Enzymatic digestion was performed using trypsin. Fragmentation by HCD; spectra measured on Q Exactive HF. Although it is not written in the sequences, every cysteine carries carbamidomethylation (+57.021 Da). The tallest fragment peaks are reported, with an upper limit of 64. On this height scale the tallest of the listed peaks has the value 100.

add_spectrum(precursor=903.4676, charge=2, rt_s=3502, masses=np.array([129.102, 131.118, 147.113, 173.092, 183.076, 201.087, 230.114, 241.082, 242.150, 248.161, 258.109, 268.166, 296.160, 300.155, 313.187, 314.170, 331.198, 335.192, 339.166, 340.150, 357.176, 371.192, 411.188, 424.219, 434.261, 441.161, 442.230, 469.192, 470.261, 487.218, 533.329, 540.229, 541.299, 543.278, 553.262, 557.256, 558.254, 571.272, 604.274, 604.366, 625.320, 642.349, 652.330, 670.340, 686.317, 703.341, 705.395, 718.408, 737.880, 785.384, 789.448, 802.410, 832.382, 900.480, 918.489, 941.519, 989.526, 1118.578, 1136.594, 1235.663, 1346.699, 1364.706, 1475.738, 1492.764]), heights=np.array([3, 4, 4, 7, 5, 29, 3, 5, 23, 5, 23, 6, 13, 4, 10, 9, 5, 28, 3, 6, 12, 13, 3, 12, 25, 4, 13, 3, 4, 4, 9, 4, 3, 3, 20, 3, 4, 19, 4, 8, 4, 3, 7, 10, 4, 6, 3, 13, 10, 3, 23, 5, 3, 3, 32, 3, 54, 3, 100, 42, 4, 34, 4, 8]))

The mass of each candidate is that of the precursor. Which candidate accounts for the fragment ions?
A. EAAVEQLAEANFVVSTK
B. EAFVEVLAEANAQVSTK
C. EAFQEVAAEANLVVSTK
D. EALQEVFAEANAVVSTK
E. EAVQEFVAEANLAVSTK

D
Ion types: b and y; matched: 7 for A, 5 for B, 6 for C, 19 for D and 7 for E.

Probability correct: 0.99
Interpreted peaks:
1136.594: y11
989.526: y10
1235.663: y12
1364.706: y13
918.489: y9
201.087: b2
335.192: y3
434.261: y4
789.448: y8
258.109: QE internal
242.150: LQ internal
553.262: b5-H2O
571.272: b5
296.160: b3-H2O
371.192: LQE internal
442.230: b4
718.408: y7
357.176: QEV internal
424.219: b4-H2O
670.340: b6
313.187: ALQ internal
737.880: y14-H2O^2
533.329: y5
314.170: b3
604.366: y6
1492.764: y14
652.330: b6-H2O
173.092: a2
248.161: y2
183.076: b2-H2O
1475.738: y14-NH3
147.113: y1
470.261: LQEV internal
1346.699: y13-H2O
339.166: QEV-H2O internal
642.349: a6
230.114: QE-CO internal
1118.578: y11-H2O
543.278: a5
129.102: y1-H2O
900.480: y9-H2O